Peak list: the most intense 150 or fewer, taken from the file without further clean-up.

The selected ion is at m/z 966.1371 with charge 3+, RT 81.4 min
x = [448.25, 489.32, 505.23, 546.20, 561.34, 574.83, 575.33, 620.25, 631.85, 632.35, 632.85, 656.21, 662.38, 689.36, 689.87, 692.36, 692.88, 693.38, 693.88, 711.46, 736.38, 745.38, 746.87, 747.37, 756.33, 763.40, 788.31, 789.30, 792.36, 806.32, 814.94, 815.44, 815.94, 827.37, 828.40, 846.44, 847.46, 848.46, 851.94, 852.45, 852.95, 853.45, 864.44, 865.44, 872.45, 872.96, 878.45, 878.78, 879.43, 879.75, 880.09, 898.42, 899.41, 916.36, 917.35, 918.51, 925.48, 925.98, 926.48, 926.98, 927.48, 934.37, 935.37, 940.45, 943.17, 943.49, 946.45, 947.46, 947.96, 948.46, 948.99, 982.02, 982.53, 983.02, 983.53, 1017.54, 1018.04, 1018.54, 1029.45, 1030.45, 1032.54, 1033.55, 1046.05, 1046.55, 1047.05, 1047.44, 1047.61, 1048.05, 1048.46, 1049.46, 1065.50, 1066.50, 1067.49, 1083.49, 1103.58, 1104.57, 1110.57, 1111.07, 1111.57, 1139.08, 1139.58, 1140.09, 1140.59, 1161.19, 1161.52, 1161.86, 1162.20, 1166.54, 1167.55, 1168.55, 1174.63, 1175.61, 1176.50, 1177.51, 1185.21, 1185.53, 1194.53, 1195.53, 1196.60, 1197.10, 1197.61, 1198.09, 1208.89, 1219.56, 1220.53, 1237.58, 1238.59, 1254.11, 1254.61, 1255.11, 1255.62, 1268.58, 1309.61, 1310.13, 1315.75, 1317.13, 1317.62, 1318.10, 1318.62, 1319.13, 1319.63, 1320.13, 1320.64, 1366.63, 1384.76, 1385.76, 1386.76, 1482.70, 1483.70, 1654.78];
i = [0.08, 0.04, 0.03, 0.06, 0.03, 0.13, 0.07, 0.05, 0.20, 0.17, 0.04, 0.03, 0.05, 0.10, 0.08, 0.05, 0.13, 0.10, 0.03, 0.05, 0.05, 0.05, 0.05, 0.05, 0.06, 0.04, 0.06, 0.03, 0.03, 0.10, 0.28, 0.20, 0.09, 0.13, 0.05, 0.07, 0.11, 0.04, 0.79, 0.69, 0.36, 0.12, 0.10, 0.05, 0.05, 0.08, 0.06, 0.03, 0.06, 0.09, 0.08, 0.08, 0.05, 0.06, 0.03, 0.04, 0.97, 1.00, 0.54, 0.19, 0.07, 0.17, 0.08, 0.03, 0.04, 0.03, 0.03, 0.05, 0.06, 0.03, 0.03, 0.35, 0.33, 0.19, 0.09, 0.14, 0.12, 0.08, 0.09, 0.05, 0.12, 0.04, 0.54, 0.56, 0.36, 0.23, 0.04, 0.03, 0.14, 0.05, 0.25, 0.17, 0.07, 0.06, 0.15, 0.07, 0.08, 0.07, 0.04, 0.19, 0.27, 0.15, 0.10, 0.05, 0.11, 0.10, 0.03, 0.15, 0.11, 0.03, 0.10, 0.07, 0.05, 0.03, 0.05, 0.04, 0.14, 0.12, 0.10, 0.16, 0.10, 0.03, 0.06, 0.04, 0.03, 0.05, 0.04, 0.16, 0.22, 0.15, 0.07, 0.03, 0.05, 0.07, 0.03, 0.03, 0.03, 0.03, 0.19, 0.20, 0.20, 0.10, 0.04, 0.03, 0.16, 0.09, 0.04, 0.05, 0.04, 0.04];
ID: FLEDDGEGAIFPLDDNPPQDRPVLAR [99%]
Elemental formula: C128H194N34O43 | Monoisotopic mass: 2895.4039 Da | Precursor mass error: -5.0 ppm | Share of listed intensity explained: 67%
Fragment assignments: 505.23: b4 | 574.83: y10^2+ | 575.33: y10^2+ isotope | 620.25: b5 | 631.85: y11^2+ | 632.35: y11^2+ isotope | 689.36: y12^2+ | 689.87: y12^2+ isotope | 711.46: y6 | 746.87: y13^2+ | 747.37: y13^2+ isotope | 788.31: b7-18 | 806.32: b7 | 851.94: y15^2+ | 852.45: y15^2+ isotope | 852.95: y15^2+ 2nd isotope | 853.45: y15^2+ 3rd isotope | 879.43: y24^3+ | 879.75: y24^3+ isotope | 880.09: y24^3+ 2nd isotope | 916.36: b9-18 | 925.48: y16^2+ | 925.98: y16^2+ isotope | 926.48: y16^2+ 2nd isotope | 926.98: y16^2+ 3rd isotope | 934.37: b9 | 935.37: b9 isotope | 982.02: y17^2+ | 982.53: y17^2+ isotope | 983.02: y17^2+ 2nd isotope | 983.53: y17^2+ 3rd isotope | 1017.54: y18^2+ | 1018.04: y18^2+ isotope | 1018.54: y18^2+ 2nd isotope | 1029.45: b10-18 | 1030.45: b10-18 isotope | 1046.05: y19^2+ | 1046.55: y19^2+ isotope | 1047.05: y19^2+ 2nd isotope | 1110.57: y20^2+ | 1111.07: y20^2+ isotope | 1111.57: y20^2+ 2nd isotope | 1139.08: y21^2+ | 1139.58: y21^2+ isotope | 1140.09: y21^2+ 2nd isotope | 1140.59: y21^2+ 3rd isotope | 1194.53: b11 | 1195.53: b11 isotope | 1196.60: y22^2+ | 1197.10: y22^2+ isotope | 1197.61: y22^2+ 2nd isotope | 1254.11: y23^2+ | 1254.61: y23^2+ isotope | 1255.11: y23^2+ 2nd isotope | 1255.62: y23^2+ 3rd isotope | 1309.61: y24-18^2+ | 1317.13: b24-18^2+ | 1317.62: b24-18^2+ isotope | 1318.62: y24^2+ | 1319.13: y24^2+ isotope | 1319.63: y24^2+ 2nd isotope | 1320.13: y24^2+ 3rd isotope

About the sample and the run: Proteins were cut into peptides with trypsin. Fragment spectra were generated by CID and measured on LTQ Orbitrap Velos.